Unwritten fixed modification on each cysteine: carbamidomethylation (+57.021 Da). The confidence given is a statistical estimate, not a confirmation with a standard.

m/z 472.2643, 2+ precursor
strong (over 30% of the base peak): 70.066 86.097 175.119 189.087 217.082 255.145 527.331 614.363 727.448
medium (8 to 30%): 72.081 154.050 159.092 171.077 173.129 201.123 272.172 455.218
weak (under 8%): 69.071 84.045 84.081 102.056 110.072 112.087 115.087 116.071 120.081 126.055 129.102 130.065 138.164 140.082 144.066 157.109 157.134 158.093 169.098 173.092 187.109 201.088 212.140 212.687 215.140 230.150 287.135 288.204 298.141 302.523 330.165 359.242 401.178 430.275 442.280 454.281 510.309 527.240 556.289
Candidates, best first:
1) TDISPAALR - about even
2) SEISPAALR - about even
More than one peptide fits the precursor and some of the fragments.
Fragment annotation, assuming the first: 175.119 [y1], 288.204 [y2], 359.242 [y3], 430.275 [y4], 527.331 [y5], 614.363 [y6], 727.448 [y7], 217.082 [b2], 330.165 [b3], 157.109 [y1-H2O], 158.093 [y1-NH3], 510.309 [y5-NH3], 189.087 [a2], 169.098 [internal-PA], 173.129 [internal-IS-CO], 201.123 [internal-IS], 70.066 [imm(P)], 86.097 [imm(L/I)], 112.087 [imm(R-NH3)]

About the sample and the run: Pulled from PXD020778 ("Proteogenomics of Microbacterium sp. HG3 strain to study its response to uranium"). The origin of the sample is Microbacterium sp. Digestion protease: trypsin. The instrument was Q Exactive HF.